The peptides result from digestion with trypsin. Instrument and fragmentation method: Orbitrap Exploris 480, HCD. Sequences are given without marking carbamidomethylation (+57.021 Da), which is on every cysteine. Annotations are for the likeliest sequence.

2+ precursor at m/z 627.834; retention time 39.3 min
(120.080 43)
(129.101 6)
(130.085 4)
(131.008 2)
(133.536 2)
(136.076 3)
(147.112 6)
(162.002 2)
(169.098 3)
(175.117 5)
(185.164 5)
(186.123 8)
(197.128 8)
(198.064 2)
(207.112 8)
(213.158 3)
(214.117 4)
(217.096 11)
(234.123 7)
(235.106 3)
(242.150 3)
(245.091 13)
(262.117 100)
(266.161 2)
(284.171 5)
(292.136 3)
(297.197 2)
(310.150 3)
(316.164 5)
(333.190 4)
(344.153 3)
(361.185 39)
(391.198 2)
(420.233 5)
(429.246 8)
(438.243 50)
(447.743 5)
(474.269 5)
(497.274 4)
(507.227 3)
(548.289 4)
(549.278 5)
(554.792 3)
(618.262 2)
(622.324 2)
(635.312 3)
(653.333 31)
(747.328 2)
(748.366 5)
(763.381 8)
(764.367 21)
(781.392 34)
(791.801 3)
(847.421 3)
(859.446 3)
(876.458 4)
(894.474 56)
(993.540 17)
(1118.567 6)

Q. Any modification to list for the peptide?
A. Modifications to report: none.

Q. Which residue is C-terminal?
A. That is lysine (K).

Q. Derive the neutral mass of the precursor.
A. With 1.00728 as the proton mass, (m/z − 1.00728) × 2 = 1253.653 Da.

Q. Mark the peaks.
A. b2+ (262.117); y8+ (894.474); y4+ (438.243); F immonium (120.080); b3+ (361.185); y7+ (781.392); y6+ (653.333); y7-NH3+ (764.367); y9+ (993.540); b2-NH3+ (245.091); y7-H2O+ (763.381); internal NV-CO (186.123); a2+ (234.123); y1+ (147.112); y1-H2O+ (129.101); b4+ (474.269); y5-NH3+ (549.278); y4-H2O+ (420.233); y8++ (447.743); internal VL-CO (185.164); y2+ (284.171); y8-H2O+ (876.458); a3+ (333.190); y1-NH3+ (130.085); internal NV (214.117); y9++ (497.274); internal LQ (242.150); internal QSQ (344.153); internal VL (213.158); internal PGH (292.136); y7++ (391.198); y2-H2O+ (266.161)

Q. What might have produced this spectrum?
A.
#1 FNVLQSQPGHK	0.99

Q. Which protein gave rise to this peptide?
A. Aurora kinase (air-1, G5EDL3), residues 130 to 140.

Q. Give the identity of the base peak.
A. The peak at m/z 262.117 comes from b2+, that is, the first 2 residues (FN), charge 1+.